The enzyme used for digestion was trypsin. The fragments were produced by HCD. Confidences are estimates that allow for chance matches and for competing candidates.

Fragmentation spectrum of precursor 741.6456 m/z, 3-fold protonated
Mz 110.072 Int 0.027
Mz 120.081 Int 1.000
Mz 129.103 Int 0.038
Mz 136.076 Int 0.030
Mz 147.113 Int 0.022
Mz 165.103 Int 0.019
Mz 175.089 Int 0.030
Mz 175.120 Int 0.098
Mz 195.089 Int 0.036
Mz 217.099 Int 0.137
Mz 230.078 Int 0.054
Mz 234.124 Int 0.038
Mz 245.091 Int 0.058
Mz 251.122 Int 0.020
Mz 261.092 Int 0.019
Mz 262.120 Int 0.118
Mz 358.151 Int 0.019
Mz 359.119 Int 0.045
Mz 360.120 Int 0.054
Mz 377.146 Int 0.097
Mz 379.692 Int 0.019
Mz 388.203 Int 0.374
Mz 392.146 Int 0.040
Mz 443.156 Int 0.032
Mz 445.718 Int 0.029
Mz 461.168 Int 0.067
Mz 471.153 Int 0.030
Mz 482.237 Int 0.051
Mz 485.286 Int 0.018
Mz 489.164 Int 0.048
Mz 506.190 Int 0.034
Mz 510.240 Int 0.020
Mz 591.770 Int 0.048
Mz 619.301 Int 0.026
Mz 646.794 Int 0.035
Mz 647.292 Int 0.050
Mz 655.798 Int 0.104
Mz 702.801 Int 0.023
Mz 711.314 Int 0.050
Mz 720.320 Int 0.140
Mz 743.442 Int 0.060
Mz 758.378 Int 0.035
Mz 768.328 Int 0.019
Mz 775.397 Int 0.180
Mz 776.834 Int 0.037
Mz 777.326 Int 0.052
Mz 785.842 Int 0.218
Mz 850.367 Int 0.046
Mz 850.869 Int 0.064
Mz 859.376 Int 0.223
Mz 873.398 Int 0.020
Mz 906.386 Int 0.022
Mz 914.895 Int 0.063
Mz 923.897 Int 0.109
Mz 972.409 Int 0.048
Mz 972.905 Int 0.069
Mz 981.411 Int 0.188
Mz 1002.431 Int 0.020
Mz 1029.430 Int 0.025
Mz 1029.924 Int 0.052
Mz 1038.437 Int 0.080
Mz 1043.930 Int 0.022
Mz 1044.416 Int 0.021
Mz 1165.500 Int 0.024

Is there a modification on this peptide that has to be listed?
No modification to report.

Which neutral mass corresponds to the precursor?
By the relation M = (m/z − 1.00728) × 3, M is 2221.915 Da.

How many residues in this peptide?
A total of 17 residues.

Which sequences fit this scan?
1) FNDEFMEQYEDHRGYSR | very strong

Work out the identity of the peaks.
imm. H at 110.07 | imm. F at 120.08 | imm. Y at 136.08 | y(1) at 175.12 | int ND at 230.08 | a(2) at 234.12 | b(2)-NH3 at 245.09 | int ME at 261.09 | b(2) at 262.12 | int NDE at 359.12 | b(3)-NH3 at 360.12 | b(3) at 377.15 | y(6)-NH3^2 at 379.69 | y(6)^2 at 388.20 | int DEF at 392.15 | y(7)^2 at 445.72 | y(4) at 482.24 | b(4)-NH3 at 489.16 | b(4) at 506.19 | y(8)^2 at 510.24 | y(9)^2 at 591.77 | y(10)-H2O^2 at 646.79 | y(10)-NH3^2 at 647.29 | y(10)^2 at 655.80 | y(11)-H2O^2 at 711.31 | y(11)^2 at 720.32 | y(6)-NH3 at 758.38 | y(6) at 775.40 | y(12)-H2O^2 at 776.83 | y(12)-NH3^2 at 777.33 | y(12)^2 at 785.84 | y(13)-H2O^2 at 850.37 | y(13)-NH3^2 at 850.87 | y(13)^2 at 859.38 | y(7)-NH3 at 873.40 | y(14)-H2O^2 at 914.90 | y(14)^2 at 923.90 | y(15)-H2O^2 at 972.41 | y(15)-NH3^2 at 972.91 | y(16)-H2O^2 at 1029.43 | y(16)-NH3^2 at 1029.92 | y(16)^2 at 1038.44 | y(9)-NH3 at 1165.50

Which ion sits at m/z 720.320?
The ion y(11)^2 gives the peak at m/z 720.320; it corresponds to the last 11 residues (EQYEDHRGYSR), charge 2+.

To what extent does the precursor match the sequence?
Referenced to the computed m/z of 741.6447, the error is +1.2 ppm.